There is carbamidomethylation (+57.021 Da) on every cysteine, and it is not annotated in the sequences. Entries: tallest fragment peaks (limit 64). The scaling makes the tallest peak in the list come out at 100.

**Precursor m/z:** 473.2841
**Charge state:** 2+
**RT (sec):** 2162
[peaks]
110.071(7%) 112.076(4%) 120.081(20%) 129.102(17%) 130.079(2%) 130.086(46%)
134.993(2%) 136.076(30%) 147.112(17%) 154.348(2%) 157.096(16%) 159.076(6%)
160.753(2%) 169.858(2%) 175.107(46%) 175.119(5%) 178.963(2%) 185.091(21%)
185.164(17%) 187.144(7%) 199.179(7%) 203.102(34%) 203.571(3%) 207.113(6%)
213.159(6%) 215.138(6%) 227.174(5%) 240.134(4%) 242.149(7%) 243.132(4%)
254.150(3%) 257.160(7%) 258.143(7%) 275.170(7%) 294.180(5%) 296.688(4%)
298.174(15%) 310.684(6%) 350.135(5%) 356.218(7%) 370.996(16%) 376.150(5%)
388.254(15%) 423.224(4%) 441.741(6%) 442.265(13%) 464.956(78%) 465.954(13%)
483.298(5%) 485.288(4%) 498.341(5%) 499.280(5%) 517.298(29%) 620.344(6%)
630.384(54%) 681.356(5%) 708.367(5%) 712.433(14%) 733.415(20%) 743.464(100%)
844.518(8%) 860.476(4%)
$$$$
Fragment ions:
147.112	y1 +K
275.170	y2 +Q
388.254	y3 +L
517.298	y4 +E
630.384	y5 +L
743.464	y6 +L
844.518	y7 +T
203.102	b2 +TT
129.102	y1-H2O
130.086	y1-NH3
257.160	y2-H2O
258.143	y2-NH3
499.280	y4-H2O
185.091	b2-H2O
298.174	b3-H2O
175.107	a2
187.144	internal TL-CO
199.179	internal LL-CO
215.138	internal TL
227.174	internal LL
242.149	internal LQ
243.132	internal LE
356.218	internal LLE
Assignment: TTLLELQK (almost certain)
Formula: C42H76N10O14; Precursor mass error: -0.6 ppm; From protein: Ubiquitin carboxyl-terminal hydrolase 34 (USP34, Q70CQ2); Residues: 1935-1942

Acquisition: This sample is of Homo sapiens origin. Digest: trypsin. Frag. method: HCD.